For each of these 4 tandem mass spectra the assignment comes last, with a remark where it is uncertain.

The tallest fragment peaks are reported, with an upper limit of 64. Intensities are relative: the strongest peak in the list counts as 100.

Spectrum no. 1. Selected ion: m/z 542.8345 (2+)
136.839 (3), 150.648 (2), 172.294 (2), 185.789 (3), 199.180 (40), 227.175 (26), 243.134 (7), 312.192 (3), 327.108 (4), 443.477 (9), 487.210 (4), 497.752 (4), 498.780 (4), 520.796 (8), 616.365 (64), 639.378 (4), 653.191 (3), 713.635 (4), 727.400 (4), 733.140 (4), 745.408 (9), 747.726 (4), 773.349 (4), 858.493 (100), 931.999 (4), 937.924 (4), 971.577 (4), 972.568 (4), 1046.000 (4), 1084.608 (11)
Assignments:
616.365  y6
745.408  y7 +E
858.493  y8 +L
971.577  y9 +I
227.175  b2 +LI
727.400  y7-H2O
199.180  a2
243.134  internal LE
312.192  internal PTL
Peptide call: LILEPTLASK
Confidence in the match: strong

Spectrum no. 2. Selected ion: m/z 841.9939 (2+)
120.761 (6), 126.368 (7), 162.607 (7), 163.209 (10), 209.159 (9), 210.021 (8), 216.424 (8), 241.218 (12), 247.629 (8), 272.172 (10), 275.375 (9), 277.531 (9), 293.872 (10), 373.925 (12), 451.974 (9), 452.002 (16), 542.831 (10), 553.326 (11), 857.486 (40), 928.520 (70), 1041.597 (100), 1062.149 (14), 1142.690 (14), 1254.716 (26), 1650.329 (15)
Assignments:
272.172  y2 +PR
857.486  y8
928.520  y9 +A
1041.597  y10 +L
1254.716  y12 +NV
Peptide call: TTLLNVLAGQLSLSPR
Confidence in the match: strong

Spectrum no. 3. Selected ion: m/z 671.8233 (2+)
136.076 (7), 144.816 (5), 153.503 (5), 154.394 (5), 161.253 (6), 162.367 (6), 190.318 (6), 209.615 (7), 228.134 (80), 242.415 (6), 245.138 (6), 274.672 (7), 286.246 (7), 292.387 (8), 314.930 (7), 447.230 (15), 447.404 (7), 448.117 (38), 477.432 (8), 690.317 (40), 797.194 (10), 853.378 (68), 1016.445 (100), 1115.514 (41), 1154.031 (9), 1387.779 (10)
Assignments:
447.230  y5
690.317  y7 +NE
853.378  y8 +Y
1016.445  y9 +Y
1115.514  y10 +V
228.134  b2 +IN
136.076  imm(Y)
Peptide call: INVYYNEASGGR
Confidence in the match: strong

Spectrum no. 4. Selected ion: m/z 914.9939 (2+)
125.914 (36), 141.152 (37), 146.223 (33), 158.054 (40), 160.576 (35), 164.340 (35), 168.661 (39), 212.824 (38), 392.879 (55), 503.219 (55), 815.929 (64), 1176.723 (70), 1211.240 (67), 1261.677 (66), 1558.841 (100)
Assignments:
1261.677  y11
1558.841  y14 +PSI
Peptide call: QAAPSIIFIDEIDAIGR
Confidence in the match: very weak

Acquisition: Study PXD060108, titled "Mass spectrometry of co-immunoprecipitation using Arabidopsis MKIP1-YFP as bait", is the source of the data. In terms of species, the sample is from Arabidopsis thaliana. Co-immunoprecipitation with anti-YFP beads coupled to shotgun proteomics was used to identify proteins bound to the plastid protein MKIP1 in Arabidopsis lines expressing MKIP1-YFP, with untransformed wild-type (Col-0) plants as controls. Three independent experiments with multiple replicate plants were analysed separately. Soluble leaf proteins immunoprecipitated with anti-YFP µMACS beads; TCA precipitation, microwave trypsin digestion, optional Phoenix cleanup; nanoAcquity C18 90-min gradient, Q Exactive DDA top12 HCD; MaxQuant. For digestion, trypsin was used. Data were collected on Q Exactive. Fragment m/z values are singly charged equivalents where a charge could be assigned, and as recorded otherwise.